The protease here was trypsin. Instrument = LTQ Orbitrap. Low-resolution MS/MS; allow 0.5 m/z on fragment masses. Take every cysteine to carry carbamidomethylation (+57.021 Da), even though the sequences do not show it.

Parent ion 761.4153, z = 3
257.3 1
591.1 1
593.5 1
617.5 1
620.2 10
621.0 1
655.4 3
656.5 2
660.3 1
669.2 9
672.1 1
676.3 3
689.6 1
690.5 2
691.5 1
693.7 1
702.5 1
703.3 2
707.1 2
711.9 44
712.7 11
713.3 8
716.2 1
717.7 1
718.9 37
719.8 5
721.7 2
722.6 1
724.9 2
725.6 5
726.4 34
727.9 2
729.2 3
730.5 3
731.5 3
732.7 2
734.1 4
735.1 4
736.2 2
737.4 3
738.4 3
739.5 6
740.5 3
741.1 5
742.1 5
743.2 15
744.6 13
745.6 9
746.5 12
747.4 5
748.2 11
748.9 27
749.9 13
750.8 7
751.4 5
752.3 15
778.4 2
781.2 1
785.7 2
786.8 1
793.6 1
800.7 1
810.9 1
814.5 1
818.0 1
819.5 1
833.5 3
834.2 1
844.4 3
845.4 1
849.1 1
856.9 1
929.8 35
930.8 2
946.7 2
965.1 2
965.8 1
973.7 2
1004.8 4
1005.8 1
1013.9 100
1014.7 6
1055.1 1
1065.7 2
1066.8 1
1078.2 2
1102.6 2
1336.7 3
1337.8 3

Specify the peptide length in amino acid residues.
20 residues.

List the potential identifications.
1. KKPAPPTLLPHEENIQNAER (99%)

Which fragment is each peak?
730.5  y6
844.4  y7
1102.6  y9
1336.7  y11
669.2  y11^2+
725.6  y12^2+
929.8  y16^2+
1013.9  y18^2+
676.3  y18^3+
718.9  y19^3+
655.4  b12^2+
713.3  y6-NH3
620.2  y10^2+ or y16^3+
845.4  y7 M+1
1337.8  y11 M+1

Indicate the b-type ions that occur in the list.
b12.